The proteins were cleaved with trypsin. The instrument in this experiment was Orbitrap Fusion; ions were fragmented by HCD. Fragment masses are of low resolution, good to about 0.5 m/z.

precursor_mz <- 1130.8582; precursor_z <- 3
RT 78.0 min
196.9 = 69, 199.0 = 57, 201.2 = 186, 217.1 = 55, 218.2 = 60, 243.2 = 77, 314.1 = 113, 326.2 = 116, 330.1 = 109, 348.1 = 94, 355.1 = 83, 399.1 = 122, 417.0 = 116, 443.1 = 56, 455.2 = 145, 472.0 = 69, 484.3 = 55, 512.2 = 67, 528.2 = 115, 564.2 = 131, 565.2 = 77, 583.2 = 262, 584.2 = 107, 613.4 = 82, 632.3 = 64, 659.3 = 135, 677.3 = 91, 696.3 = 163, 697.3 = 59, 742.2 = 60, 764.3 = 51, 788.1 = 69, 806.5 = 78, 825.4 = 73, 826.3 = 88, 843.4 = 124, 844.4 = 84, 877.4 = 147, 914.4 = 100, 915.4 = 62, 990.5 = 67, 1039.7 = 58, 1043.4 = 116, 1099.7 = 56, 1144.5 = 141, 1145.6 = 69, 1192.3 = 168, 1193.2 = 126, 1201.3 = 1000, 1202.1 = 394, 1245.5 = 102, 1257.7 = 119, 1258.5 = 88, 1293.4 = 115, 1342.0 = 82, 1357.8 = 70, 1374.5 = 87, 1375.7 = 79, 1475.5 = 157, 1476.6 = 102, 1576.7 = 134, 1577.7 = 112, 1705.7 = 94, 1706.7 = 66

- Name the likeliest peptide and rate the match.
  - EAFSEIEAIPVEEQIETTETTEATEEEHAK (99%)

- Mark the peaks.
  218.2 (y2+), 355.1 (y3+), 484.3 (y4+), 613.4 (y5+), 742.2 (y6+), 843.4 (y7+), 914.4 (y8+), 1043.4 (y9+), 1144.5 (y10+), 1245.5 (y11+), 1374.5 (y12+), 1475.5 (y13+), 1576.7 (y14+), 1705.7 (y15+), 1201.3 (y21++), 1257.7 (y22++), 1293.4 (y23++), 1357.8 (y24++), 201.2 (b2+), 348.1 (b3+), 564.2 (b5+), 677.3 (b6+), 806.5 (b7+), 877.4 (b8+), 990.5 (b9+), 825.4 (y7-H2O+), 826.3 (y7-NH3+), 1192.3 (y21-H2O++), 330.1 (b3-H2O+), 659.3 (b6-H2O+), 844.4 (y7+ 13C), 915.4 (y8+ 13C), 1145.6 (y10+ 13C), 1375.7 (y12+ 13C), 1476.6 (y13+ 13C), 1577.7 (y14+ 13C), 1706.7 (y15+ 13C)